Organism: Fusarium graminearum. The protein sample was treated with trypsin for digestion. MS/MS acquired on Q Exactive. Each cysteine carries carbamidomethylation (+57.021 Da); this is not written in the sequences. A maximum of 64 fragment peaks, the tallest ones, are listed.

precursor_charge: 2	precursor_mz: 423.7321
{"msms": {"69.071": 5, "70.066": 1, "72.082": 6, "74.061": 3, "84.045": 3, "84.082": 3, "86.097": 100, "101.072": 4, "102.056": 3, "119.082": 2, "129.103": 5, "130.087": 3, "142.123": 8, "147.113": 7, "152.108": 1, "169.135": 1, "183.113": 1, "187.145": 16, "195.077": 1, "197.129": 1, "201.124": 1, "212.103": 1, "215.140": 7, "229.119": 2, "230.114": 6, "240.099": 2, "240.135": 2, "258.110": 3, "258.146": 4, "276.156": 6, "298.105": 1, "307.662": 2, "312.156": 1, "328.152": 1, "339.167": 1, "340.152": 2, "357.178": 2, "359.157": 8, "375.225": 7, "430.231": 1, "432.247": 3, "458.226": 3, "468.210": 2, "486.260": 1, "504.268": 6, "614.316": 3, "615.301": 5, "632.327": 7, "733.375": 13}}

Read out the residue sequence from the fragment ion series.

With m/z 423.7321 and charge 2+, the precursor has a neutral mass of 845.450 Da.

y-ion ladder, read starting at the C-terminus, from H2O plus a proton (19.018):
y1 147.113: +128.095 = K
y2 276.156: +129.043 = E
y3 375.225: +99.069 = V
y4 504.268: +129.043 = E
y5 632.327: +128.059 = Q
y6 733.375: +101.048 = T
From: last y ion; to: whole peptide (MH+); difference: 113.08 = L/I

The peptide ITQEVEK is the match, with a theoretical mass of 845.449 Da. Note that the steps do not separate L from I.

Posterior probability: 99%
Peak labels:
72.082 → Imm-V
74.061 → Imm-T
84.045 → Imm-E-H2O
84.082 → Imm-K-NH3
86.097 → Imm-L/I
101.072 → Imm-Q
102.056 → Imm-E
129.103 → y1-H2O
130.087 → y1-NH3
147.113 → y1
187.145 → a2
197.129 → b2-H2O
201.124 → int. EV-CO
212.103 → int. TQ-H2O
215.140 → b2
229.119 → int. EV
230.114 → int. TQ
240.099 → int. QE-H2O
258.110 → int. QE
258.146 → y2-H2O
276.156 → y2
307.662 → y5-H2O++
339.167 → int. QEV-H2O
357.178 → int. QEV
359.157 → int. TQE
375.225 → y3
458.226 → int. TQEV
486.260 → y4-H2O
504.268 → y4
614.316 → y5-H2O
615.301 → y5-NH3
632.327 → y5
733.375 → y6